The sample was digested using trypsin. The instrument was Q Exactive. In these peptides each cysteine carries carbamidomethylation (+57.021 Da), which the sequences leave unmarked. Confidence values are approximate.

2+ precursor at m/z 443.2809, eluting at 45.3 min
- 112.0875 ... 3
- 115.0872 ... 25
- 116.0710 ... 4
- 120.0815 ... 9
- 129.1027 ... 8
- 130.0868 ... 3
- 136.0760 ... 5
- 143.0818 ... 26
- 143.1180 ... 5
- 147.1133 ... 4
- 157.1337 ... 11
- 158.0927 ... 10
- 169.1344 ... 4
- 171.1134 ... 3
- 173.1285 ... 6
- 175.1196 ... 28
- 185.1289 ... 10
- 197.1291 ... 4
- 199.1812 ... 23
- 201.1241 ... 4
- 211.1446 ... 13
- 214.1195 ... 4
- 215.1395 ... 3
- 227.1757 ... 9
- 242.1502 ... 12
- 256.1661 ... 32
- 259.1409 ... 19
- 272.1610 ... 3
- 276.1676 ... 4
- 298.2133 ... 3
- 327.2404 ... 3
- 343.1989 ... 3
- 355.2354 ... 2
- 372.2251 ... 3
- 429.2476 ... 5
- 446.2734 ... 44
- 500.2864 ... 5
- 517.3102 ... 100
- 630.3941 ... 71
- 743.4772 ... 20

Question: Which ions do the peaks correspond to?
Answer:
* 112.0875 = imm. R-NH3
* 115.0872 = a2
* 143.0818 = b2
* 143.1180 = internal GL-CO
* 157.1337 = internal AL-CO
* 158.0927 = y1-NH3
* 171.1134 = internal GL
* 175.1196 = y1
* 185.1289 = internal AL
* 197.1291 = internal LT-H2O
* 199.1812 = internal LL-CO
* 215.1395 = internal LT
* 227.1757 = internal LL
* 242.1502 = internal LAG
* 256.1661 = b3
* 259.1409 = y2-NH3
* 272.1610 = internal GLT
* 276.1676 = y2
* 298.2133 = internal ALL
* 343.1989 = internal AGLT
* 355.2354 = internal LLAG
* 372.2251 = y3-NH3
* 429.2476 = y4-NH3
* 446.2734 = y4
* 500.2864 = y5-NH3
* 517.3102 = y5
* 630.3941 = y6
* 743.4772 = y7

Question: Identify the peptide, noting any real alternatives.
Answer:
1. AALLAGLTR: 99%

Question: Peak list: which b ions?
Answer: b2 and b3.

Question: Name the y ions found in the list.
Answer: y1, y2, y4, y5, y6 and y7.

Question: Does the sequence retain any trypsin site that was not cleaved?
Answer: There are none.

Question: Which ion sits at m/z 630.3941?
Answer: That's y6 at m/z 630.3941, in other words the last 6 residues (LAGLTR), charge 1+.